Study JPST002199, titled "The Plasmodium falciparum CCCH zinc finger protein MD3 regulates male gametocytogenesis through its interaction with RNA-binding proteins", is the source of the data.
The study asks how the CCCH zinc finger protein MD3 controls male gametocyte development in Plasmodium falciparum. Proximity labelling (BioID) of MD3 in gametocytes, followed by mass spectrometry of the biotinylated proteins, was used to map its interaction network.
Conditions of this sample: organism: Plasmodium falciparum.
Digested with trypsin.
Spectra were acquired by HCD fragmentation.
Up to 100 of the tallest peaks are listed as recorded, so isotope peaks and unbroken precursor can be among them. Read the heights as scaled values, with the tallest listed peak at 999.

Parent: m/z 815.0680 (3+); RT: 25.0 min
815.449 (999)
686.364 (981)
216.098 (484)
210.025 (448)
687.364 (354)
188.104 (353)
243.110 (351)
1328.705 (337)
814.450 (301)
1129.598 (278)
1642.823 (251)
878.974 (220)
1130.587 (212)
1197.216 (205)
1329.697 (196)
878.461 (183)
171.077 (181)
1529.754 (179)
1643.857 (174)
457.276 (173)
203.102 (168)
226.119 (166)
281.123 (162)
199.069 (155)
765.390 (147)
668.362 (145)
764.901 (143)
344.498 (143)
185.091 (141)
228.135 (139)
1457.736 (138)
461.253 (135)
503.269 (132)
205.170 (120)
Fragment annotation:
- y3, 461.25
- y5, 686.36
- y7^2, 457.28
- y9, 1129.60
- y11, 1328.71
- y12, 1457.74
- y13^2, 764.90
- y14, 1642.82
- y15^2, 878.46
- b2, 216.10
- b2-NH3, 199.07
- a2, 188.10
- int(TT-H2O), 185.09
- int(TT), 203.10
- int(PQ), 226.12
- int(LN), 228.14
- int(NQ), 243.11
- y5 M+1, 687.36
Possible identities:
#1 NTTENQLNAEAQSEVKPQWQK, probability 90%
Calculated mass: 2442.1775 Da
Matched intensity: 55%
Cleavages seen: 10 of 20
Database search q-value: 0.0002
Precursor neutral mass: 2442.182 Da
Order not fixed by the main ion series: N1-T2, T3-Q6, A11-Q12, S13-E14, V15-K16, P17-Q18, W19-K21